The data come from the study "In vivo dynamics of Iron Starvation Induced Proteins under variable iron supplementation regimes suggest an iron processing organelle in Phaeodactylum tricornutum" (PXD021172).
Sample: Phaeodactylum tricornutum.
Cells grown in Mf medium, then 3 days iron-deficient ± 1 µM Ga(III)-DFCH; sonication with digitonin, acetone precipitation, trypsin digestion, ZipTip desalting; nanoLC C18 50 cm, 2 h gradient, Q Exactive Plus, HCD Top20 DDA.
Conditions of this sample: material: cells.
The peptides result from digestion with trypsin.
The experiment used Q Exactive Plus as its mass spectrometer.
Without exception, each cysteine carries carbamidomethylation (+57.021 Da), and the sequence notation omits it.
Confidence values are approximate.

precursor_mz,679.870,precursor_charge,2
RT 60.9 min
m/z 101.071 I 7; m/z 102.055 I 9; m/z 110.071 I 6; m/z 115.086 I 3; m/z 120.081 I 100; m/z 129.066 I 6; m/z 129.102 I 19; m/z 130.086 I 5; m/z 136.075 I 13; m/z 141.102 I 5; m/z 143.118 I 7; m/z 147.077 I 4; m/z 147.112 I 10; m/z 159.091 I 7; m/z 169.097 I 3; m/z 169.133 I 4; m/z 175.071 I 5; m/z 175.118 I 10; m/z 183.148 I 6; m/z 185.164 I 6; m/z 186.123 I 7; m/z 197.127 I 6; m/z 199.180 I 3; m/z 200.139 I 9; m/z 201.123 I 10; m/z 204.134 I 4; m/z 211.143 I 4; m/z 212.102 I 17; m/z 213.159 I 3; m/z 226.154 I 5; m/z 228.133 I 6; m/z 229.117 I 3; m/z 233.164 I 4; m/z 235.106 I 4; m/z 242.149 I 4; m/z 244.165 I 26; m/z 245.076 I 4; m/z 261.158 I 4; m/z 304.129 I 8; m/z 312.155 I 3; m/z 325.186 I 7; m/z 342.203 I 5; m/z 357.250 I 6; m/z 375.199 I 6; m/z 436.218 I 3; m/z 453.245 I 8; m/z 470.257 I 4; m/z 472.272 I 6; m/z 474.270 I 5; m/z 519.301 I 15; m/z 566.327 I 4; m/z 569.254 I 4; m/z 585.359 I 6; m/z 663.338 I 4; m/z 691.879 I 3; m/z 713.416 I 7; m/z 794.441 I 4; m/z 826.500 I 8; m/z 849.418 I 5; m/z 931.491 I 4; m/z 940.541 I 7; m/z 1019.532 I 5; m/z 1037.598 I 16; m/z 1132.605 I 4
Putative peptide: SSFPNLQIDLPK, 0.99
Modified residues: none
Backbone bonds with an ion: 10 of 11
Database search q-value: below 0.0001
Protein match: Uncharacterized protein (PHATRDRAFT_49618, B7GB85)
Organism: Phaeodactylum tricornutum
Precursor neutral mass: 1357.725 Da
Residues the ladder does not order: none
Fragment annotation: [(147.112, "y1"), (244.165, "y2"), (357.250, "y3"), (472.272, "y4"), (585.359, "y5"), (713.416, "y6"), (826.500, "y7"), (940.541, "y8"), (1037.598, "y9"), (519.301, "y9++"), (175.071, "b2"), (129.102, "y1-H2O"), (130.086, "y1-NH3"), (226.154, "y2-H2O"), (304.129, "b3-H2O"), (147.077, "a2"), (183.148, "internal LP-CO"), (200.139, "internal NL-CO"), (201.123, "internal ID-CO"), (211.143, "internal LP"), (212.102, "internal PN"), (228.133, "internal NL"), (229.117, "internal ID"), (235.106, "internal SF"), (242.149, "internal LQ"), (325.186, "internal PNL"), (342.203, "internal IDL"), (453.245, "internal PNLQ"), (470.257, "internal LQID"), (566.327, "internal PNLQI"), (101.071, "immonium Q"), (120.081, "immonium F")]